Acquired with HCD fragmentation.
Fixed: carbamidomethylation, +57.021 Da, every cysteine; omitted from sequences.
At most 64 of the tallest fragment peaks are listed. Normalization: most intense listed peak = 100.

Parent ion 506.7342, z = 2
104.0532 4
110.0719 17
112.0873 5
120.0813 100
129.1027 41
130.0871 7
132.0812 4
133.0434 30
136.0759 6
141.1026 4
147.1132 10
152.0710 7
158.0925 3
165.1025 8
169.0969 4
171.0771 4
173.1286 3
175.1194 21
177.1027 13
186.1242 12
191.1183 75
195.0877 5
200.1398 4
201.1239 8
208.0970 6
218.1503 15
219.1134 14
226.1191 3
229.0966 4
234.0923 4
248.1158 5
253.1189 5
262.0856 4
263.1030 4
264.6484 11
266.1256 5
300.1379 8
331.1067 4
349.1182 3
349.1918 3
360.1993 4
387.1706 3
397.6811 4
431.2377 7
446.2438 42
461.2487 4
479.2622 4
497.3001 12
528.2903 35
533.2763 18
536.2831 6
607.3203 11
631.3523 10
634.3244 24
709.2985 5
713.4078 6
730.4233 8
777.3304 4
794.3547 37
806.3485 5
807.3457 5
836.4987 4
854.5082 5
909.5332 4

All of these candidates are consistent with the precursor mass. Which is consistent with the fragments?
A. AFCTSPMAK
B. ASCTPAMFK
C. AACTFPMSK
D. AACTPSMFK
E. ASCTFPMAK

Answer A: AFCTSPMAK.

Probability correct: 99%
Ion assignments: Imm-M (104.05), Imm-F (120.08), y1-H2O (129.10), y1-NH3 (130.09), Imm-C(cam) (133.04), y1 (147.11), a2 (191.12), y2-H2O (200.14), y2-NH3 (201.12), y2 (218.15), b2 (219.11), CT-CO internal (234.09), CT internal (262.09), PMA internal (300.14), CTS-H2O internal (331.11), CTS internal (349.12), y3 (349.19), SPMA internal (387.17), y7++ (397.68), y4 (446.24), y5 (533.28), y6 (634.32), y7-NH3 (777.33), y7 (794.35)